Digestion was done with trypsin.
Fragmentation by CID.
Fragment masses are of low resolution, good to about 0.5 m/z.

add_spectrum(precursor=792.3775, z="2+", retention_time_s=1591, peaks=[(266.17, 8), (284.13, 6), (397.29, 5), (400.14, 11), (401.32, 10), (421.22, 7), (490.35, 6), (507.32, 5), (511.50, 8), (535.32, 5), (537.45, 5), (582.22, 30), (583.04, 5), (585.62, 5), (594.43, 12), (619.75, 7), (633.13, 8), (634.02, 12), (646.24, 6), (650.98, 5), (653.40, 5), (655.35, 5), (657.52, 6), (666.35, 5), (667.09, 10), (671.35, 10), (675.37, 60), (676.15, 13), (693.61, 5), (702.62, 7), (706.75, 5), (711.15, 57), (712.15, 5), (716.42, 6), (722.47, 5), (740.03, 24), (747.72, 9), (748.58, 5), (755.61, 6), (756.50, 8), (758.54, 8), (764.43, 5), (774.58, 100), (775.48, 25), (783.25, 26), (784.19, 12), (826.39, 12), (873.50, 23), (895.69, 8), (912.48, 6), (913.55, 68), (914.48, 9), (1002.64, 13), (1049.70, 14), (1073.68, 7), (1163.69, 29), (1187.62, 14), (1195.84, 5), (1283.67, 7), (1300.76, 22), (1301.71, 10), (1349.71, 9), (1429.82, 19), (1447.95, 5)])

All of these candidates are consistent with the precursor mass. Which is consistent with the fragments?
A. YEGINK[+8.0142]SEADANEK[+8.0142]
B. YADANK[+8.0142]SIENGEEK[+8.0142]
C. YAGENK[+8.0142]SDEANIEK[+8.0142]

Answer: C (YAGENK[+8.0142]SDEANIEK[+8.0142]). Count of matched b and y ions: 8 for A, 16 for B and 24 for C.

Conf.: high, 99%
Ion assignments:
266.17: y2-H2O
284.13: y2
397.29: y3
421.22: b4
507.32: a5
511.50: y4
535.32: b5
582.22: y5 or y10 2+
594.43: b11 2+
653.40: b6-H2O
671.35: b6
675.37: y12 2+
693.61: y6-H2O
711.15: y13 2+
758.54: b7
783.25: p-H2O 2+
826.39: y7
873.50: b8
913.55: y8
914.48: y8 isotope
1002.64: b9
1049.70: y9
1073.68: b10
1163.69: y10
1187.62: b11
1283.67: b12-NH3
1300.76: b12
1301.71: b12 isotope
1349.71: y12
1429.82: b13